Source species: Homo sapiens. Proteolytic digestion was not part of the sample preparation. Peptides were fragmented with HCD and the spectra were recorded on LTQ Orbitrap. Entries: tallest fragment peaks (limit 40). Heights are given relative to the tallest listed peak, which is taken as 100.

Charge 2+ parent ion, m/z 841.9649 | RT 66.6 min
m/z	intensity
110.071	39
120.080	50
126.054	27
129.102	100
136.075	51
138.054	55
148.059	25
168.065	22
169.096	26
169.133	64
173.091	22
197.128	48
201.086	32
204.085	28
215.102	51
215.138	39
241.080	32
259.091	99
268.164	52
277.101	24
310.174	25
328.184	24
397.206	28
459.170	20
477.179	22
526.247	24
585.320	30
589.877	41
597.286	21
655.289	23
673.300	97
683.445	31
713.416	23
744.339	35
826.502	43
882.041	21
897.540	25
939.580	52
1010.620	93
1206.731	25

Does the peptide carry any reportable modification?
Affirmative: acetylation on the N-terminus.

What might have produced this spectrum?
[+42.0106]-ATLKEKLIAPVAEEE [near certain]

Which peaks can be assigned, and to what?
| m/z | ion |
|---|---|
| 148.06 | y1 |
| 169.10 | internal-AP |
| 169.13 | internal-PV-CO |
| 173.09 | internal-AE-CO |
| 197.13 | internal-PV |
| 201.09 | internal-AE |
| 215.10 | b2 |
| 215.14 | internal-TL |
| 259.09 | y2-H2O |
| 268.16 | internal-APV |
| 277.10 | y2 |
| 310.17 | b3-H2O |
| 328.18 | b3 |
| 397.21 | internal-PVAE |
| 459.17 | y4-H2O |
| 477.18 | y4 |
| 526.25 | internal-PVAEE |
| 585.32 | b5 |
| 655.29 | y6-H2O |
| 673.30 | y6 |
| 713.42 | b6 |
| 744.34 | y7 |
| 826.50 | b7 |
| 939.58 | b8 |
| 1010.62 | b9 |
| 1206.73 | b11 |

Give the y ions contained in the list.
y1, y2, y4, y6 and y7.

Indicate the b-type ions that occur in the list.
b2, b3, b5, b6, b7, b8, b9 and b11.

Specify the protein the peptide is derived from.
L-lactate dehydrogenase B chain (LDHB, P07195), residues 2 to 16.

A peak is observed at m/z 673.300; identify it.
m/z 673.300 is due to y6, that is, the last 6 residues (PVAEEE), charge 1+.